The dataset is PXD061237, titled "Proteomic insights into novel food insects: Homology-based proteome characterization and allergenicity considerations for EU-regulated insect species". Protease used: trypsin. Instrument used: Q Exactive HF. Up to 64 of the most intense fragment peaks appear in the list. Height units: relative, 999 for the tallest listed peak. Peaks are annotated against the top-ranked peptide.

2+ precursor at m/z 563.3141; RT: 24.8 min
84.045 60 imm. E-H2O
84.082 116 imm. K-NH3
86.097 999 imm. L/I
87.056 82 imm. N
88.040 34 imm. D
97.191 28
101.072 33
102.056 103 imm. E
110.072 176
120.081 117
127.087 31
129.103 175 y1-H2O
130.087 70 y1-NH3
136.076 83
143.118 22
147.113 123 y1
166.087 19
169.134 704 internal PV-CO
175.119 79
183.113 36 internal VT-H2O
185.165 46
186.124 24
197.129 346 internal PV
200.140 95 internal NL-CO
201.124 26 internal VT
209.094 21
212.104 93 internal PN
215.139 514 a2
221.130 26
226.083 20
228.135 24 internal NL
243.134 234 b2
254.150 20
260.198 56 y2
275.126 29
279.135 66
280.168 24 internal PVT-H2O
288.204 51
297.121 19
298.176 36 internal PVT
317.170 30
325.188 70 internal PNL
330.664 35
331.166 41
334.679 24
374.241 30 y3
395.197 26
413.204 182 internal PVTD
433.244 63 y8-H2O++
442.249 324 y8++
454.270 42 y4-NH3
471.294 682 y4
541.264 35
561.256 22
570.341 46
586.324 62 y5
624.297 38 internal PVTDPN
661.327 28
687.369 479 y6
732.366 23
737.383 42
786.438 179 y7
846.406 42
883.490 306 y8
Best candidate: LEPVTDPNLK
Match probability: 99%
Mods: none; Chemical formula: C50H84N12O17; Precursor mass error: +5.2 ppm; Explained intensity: 83%; Bonds covered: 8 of 9; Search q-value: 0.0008; Stretches of unproven order: L1-E2